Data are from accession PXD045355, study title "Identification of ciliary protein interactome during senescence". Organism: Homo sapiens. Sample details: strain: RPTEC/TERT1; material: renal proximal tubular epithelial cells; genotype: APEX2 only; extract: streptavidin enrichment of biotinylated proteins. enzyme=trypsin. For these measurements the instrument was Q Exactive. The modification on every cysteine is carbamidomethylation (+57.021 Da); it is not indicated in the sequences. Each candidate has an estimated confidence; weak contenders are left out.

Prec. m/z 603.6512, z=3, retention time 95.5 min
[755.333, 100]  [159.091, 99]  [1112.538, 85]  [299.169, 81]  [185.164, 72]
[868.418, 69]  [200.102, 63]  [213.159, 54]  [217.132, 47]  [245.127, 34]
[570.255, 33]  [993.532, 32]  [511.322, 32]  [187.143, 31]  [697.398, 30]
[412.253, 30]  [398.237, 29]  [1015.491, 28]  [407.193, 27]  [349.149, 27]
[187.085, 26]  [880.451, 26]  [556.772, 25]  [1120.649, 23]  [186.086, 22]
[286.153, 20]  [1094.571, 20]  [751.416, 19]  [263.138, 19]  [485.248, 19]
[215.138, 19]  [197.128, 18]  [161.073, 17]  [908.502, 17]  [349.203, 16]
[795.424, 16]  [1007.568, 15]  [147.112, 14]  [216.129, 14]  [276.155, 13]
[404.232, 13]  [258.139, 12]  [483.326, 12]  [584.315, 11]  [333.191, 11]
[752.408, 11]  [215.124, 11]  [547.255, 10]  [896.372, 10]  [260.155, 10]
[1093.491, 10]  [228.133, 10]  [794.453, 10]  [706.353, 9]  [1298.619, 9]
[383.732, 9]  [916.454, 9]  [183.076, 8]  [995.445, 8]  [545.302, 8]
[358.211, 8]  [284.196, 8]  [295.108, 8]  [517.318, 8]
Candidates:
- IVAQVWPFLGQYMEK | 99%
Modifications: none | Bond coverage: 12 of 14 | Source protein: Extended synaptotagmin-1 (ESYT1, Q9BSJ8) | Position in protein: 145-159 | Organism: Homo sapiens | Precursor neutral mass: 1807.932 Da | Order taken from the database: I1-V2, G10-Q11
Fragment ions:
- 147.112: y1
- 159.091: imm W
- 185.164: a2
- 186.086: internal-GQ
- 200.102: internal-AQ
- 213.159: b2
- 217.132: internal-PF-CO
- 228.133: internal-QV
- 245.127: internal-PF
- 276.155: y2
- 284.196: b3
- 286.153: internal-VW
- 295.108: internal-YM
- 299.169: internal-VAQ
- 349.149: internal-GQY
- 358.211: internal-PFL
- 398.237: internal-VAQV
- 407.193: y3
- 412.253: b4
- 483.326: a5
- 485.248: internal-AQVW
- 511.322: b5
- 556.772: y9++
- 570.255: y4
- 697.398: b6
- 706.353: internal-PFLGQY
- 755.333: y6
- 794.453: b7
- 868.418: y7
- 1015.491: y8
- 1112.538: y9
- 1298.619: y10